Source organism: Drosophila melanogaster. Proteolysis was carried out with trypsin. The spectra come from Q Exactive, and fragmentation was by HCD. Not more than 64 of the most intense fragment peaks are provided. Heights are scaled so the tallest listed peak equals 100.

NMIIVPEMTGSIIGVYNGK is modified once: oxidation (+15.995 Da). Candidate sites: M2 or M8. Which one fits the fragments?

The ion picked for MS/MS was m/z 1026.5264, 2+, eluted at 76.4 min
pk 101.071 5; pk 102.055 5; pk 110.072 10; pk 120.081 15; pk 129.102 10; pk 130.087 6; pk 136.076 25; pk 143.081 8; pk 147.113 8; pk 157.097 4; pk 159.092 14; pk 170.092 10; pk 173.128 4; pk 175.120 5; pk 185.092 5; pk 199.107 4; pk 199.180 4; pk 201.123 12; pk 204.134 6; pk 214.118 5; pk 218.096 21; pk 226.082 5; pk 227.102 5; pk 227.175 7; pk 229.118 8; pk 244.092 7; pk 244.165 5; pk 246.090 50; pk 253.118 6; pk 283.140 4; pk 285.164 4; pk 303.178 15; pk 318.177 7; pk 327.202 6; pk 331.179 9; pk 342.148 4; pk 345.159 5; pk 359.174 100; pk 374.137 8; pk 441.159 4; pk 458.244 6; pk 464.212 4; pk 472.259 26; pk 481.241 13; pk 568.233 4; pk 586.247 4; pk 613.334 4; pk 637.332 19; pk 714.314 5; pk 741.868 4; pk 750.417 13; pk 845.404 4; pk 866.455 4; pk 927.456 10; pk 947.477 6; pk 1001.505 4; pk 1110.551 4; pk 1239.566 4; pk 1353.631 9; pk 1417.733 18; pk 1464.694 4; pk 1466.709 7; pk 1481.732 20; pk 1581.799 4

The site of modification is M8; the peptide is NMIIVPEM[+15.9949]TGSIIGVYNGK. A fit to b(2) at 246.090, b(3) at 359.174 and b(4) at 472.259 is obtained with M8 and not with M2.

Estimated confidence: 0.99
Labelled peaks:
Imm-E 102.06
y(1)-H2O 129.10
y(1)-NH3 130.09
Imm-Y 136.08
y(1) 147.11
GV internal 157.10
SI-CO internal 173.13
PE-CO internal 199.11
II-CO internal 199.18
SI internal 201.12
y(2) 204.13
a(2) 218.10
PE internal 227.10
II internal 227.18
b(2) 246.09
y(3) 318.18
a(3) 331.18
b(3)-NH3 342.15
b(3) 359.17
PEM[+15.9949] internal 374.14
y(4)-NH3 464.21
b(4) 472.26
y(4) 481.24
y(6) 637.33
y(7) 750.42
y(14)-CH4SO 1417.73
y(14)-NH3 1464.69
y(14) 1481.73